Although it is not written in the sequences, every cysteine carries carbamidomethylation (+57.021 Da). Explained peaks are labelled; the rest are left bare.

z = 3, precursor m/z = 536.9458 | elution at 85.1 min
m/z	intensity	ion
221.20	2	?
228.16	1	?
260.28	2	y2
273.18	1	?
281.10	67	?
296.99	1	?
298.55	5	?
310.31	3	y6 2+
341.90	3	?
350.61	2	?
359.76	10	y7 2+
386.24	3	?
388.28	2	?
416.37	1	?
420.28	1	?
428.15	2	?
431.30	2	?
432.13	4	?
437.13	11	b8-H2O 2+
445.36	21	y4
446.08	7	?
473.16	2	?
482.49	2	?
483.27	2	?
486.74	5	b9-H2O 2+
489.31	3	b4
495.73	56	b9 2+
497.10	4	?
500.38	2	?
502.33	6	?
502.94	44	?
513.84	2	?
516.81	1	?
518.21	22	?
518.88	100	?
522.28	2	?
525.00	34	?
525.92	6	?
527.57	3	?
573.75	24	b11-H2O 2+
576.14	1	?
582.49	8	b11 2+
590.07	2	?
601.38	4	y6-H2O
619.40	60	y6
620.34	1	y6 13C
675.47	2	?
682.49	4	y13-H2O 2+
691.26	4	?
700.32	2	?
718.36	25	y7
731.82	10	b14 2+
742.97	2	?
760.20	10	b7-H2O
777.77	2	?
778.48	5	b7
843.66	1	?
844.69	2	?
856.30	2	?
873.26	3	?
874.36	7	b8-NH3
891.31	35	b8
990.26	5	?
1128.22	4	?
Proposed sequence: INNFSDSLVSSGQLK, 0.99
PTMs: none
Monoisotopic mass: 1607.8155 Da
Precursor mass error: +0.0 ppm
Share of listed intensity explained: 45%
Neutral mass: 1607.816 Da
Residues the ladder does not order: I1-F4, S5-S7, G12-Q13

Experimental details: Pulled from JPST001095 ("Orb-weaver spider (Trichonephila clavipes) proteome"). Source organism: Trichonephila clavipes. Sample conditions: material: dragline silk. Proteins were cut into peptides with trypsin. Acquired on LTQ Orbitrap. Fragment m/z values are accurate only to about 0.5.